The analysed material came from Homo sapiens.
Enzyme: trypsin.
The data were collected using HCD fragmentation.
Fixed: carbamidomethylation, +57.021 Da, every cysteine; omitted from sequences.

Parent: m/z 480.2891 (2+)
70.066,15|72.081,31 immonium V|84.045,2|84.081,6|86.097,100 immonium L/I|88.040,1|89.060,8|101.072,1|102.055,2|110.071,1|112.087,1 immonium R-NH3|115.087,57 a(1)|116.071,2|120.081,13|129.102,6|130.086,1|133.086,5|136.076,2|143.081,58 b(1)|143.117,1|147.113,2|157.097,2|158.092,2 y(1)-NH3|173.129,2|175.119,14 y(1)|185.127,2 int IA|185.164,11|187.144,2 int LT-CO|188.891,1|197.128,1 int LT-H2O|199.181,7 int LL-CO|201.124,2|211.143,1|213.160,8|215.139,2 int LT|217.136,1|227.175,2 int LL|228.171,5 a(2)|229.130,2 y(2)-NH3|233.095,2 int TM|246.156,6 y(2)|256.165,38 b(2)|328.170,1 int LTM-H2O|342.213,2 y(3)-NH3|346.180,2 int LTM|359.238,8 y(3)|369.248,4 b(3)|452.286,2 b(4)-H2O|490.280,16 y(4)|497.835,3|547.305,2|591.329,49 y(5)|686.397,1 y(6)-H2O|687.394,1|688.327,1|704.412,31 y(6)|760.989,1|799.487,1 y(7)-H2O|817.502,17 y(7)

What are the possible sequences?
(carb)-VLLTMIAR
Confidence: confident
Other contenders: none in contention

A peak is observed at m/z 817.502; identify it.
What appears at m/z 817.502 is y(7), namely the last 7 residues (LLTMIAR), charge 1+.